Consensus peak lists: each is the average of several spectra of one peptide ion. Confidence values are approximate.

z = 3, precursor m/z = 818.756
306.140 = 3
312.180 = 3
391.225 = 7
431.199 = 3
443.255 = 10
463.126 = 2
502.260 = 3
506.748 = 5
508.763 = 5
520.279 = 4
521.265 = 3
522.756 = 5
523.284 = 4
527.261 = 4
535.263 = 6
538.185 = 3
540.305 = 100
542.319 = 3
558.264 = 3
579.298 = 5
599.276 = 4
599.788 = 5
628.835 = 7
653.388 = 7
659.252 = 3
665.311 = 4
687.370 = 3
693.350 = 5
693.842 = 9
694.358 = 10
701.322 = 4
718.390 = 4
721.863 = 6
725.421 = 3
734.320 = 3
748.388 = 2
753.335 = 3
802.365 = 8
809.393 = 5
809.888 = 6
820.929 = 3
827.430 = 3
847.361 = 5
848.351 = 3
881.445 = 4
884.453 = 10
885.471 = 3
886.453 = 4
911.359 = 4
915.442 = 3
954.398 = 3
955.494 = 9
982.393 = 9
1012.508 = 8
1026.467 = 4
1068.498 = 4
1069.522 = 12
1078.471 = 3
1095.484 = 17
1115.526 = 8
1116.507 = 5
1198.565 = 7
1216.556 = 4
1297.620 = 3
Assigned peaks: y2 312.180, y9^2 506.748, b8^2 522.756, y4 527.261, y10^2 535.263, b9^2 579.298, y11^2 599.788, b10^2 628.835, b11^2 693.350, b11^2 iso1 693.842, y6 701.322, b6 718.390, b12^2 721.863, y7 802.365, b7 881.445, y8 915.442, b17-18^2 955.494, y9 1012.508, y10 1069.522, y11 1198.565, y12 1297.620
Best hit: LRDPHVYYLVEGPITSSQSHR
Est. probability: 99%
Mods: none | Intensity explained: 29% | Cleavages seen: 12 of 20

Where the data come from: Sample from Zea mays. For these spectra the fragmentation method was CID.